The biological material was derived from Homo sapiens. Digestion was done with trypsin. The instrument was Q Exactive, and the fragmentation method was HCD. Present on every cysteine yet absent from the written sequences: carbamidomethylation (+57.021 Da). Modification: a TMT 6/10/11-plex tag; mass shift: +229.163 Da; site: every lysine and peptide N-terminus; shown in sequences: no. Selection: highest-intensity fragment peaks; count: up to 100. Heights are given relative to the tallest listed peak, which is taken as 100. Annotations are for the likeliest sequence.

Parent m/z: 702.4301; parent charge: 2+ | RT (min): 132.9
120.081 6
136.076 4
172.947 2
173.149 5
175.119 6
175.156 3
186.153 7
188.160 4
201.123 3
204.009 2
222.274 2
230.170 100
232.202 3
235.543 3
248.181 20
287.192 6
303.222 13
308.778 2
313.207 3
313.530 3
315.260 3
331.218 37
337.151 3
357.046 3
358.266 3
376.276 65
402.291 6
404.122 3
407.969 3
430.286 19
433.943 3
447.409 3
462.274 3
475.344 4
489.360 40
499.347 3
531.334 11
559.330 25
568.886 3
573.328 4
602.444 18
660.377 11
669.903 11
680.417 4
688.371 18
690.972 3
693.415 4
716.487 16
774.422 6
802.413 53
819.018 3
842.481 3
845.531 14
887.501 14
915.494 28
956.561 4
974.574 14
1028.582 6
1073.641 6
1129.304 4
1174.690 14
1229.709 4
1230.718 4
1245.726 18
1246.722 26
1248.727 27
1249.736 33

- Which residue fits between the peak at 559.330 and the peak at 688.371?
  For a gap of 129.041, the match is glutamate (E), with residue mass 129.043.

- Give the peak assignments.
  cleaved tag (230.17), a1 (303.22), b1 (331.22), y1-H2O (358.27), y1 (376.28), a2 (402.29), b2 (430.29), y2 (489.36), a3 (531.33), b3 (559.33), y3 (602.44), a4 (660.38), b4 (688.37), y4 (716.49), a5 (774.42), b5 (802.41), y5 (845.53), a6 (887.50), b6 (915.49), y6-H2O (956.56), y6 (974.57), b7 (1028.58), y7 (1073.64)

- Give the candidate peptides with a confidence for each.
  TVEENILK
P(correct): 0.99

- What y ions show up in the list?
  y1, y2, y3, y4, y5, y6 and y7.